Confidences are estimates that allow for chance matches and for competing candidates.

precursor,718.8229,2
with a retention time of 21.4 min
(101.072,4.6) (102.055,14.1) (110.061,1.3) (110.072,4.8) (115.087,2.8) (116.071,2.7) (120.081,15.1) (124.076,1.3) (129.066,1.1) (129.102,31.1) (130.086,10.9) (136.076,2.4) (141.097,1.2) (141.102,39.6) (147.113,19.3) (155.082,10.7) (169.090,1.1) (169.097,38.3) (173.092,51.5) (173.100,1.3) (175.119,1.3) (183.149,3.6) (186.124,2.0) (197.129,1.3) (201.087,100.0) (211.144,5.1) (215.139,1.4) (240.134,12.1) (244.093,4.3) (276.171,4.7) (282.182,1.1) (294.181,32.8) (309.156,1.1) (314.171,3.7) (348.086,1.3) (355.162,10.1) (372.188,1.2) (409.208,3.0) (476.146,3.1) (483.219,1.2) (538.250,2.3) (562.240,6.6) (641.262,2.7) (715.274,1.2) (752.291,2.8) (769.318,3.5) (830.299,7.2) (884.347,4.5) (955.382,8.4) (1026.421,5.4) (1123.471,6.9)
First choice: AELPAADQCEDFK, very strong
Precursor error: +1.6 ppm
Matched intensity: 91%
Observed mass: 1435.631 Da
Peak identities:
b2: 201.087
a2: 173.092
internal PA-CO: 141.102
internal PA: 169.097
y2: 294.181
y1-H2O: 129.102
y1: 147.113
F immonium: 120.081
E immonium: 102.055
internal PAA: 240.134
y1-NH3: 130.086
internal PAAD: 355.162
y8: 955.382
y10: 1123.471
y10++: 562.240
y9: 1026.421
internal LP: 211.144
y2-H2O: 276.171
Q immonium: 101.072
y7: 884.347
internal DQ: 244.093
b3: 314.171
internal LP-CO: 183.149
y6: 769.318
internal DQCE: 476.146
y3: 409.208
y6-NH3: 752.291
y5: 641.262
y4: 538.250
internal CED: 348.086
internal PAADQ: 483.219
internal LPA: 282.182

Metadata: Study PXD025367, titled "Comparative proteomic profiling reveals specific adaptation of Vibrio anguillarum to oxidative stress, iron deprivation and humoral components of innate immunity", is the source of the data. The study examines how the fish pathogen Vibrio anguillarum adapts its proteome to conditions mimicking vibriosis: growth phase, oxidative stress, iron limitation and exposure to salmon serum (complement). Cell pellets and secretomes were profiled by label-free proteomics. Protein digestion was performed with trypsin. The instrument was Q Exactive, and the fragmentation method was HCD.